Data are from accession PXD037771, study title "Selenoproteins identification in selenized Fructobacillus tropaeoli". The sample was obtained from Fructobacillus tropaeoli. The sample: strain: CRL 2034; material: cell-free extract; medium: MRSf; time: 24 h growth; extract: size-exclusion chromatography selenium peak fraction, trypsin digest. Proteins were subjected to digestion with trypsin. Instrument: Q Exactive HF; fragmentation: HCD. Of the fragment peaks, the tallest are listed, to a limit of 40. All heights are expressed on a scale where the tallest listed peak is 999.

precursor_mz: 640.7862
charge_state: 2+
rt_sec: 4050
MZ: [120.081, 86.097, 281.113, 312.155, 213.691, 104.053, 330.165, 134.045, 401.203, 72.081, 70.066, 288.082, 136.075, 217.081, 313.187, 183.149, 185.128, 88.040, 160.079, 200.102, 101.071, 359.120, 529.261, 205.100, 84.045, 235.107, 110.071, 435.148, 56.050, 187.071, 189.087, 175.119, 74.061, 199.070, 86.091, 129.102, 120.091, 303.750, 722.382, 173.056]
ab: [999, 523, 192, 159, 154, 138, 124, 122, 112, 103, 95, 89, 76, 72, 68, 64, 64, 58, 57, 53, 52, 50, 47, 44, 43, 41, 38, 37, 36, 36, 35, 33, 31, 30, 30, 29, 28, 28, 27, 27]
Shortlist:
1. DTLAQIADGDFD (confidence 99%)
Molecular formula: C54H81N13O23; Calculated monoisotopic mass: 1279.5568 Da; Mass error: +0.8 ppm; Bonds covered: 6 of 11; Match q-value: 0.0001; Measured neutral mass: 1279.558 Da; Order taken from the database: D1-T2, I6-D10
Marked peaks: 120.081 -> F immonium | 86.097 -> L/I immonium | 281.113 -> y2 | 312.155 -> b3-H2O | 330.165 -> b3 | 134.045 -> y1 | 401.203 -> b4 | 288.082 -> int DGD | 217.081 -> b2 | 313.187 -> int LAQ | 185.128 -> int LA | 88.040 -> a1 | 200.102 -> int AQ | 101.071 -> Q immonium | 359.120 -> int ADGD | 529.261 -> b5 | 84.045 -> Q-NH3 immonium | 435.148 -> y4-H2O | 187.071 -> int AD | 189.087 -> a2 | 74.061 -> T immonium | 199.070 -> b2-H2O | 173.056 -> int DG